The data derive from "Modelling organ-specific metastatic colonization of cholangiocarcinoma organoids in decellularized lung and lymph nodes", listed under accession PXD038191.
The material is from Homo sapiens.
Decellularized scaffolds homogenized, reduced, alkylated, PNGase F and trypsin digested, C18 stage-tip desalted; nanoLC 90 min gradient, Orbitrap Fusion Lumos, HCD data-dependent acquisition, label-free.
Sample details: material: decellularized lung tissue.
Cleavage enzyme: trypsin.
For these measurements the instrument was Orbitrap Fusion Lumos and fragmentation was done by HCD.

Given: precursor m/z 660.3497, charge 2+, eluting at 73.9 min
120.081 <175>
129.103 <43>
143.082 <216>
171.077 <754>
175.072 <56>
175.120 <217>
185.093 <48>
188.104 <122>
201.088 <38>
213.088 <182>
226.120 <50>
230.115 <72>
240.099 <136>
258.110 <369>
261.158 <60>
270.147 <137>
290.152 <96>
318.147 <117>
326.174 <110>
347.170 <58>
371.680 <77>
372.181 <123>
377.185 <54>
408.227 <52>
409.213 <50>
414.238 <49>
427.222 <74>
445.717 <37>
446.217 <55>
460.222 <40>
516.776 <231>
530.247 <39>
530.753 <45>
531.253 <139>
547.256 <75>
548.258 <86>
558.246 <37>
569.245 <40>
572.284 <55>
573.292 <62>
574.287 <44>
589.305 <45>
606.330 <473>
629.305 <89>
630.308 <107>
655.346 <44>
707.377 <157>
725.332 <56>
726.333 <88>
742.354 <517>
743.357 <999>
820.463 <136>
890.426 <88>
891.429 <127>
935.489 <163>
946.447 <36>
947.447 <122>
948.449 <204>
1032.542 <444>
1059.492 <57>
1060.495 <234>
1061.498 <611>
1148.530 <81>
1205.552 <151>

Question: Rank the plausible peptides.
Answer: SSLPDLTPTFNK - very strong

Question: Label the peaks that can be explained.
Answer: 261.158: y2; 408.227: y3; 606.330: y5; 707.377: y6; 820.463: y7; 935.489: y8; 1032.542: y9; 516.776: y9++; 175.072: b2; 129.103: y1-H2O; 589.305: y5-NH3; 270.147: b3-H2O; 326.174: LPD internal; 427.222: PDLT internal; 460.222: PTFN internal; 120.081: Imm-F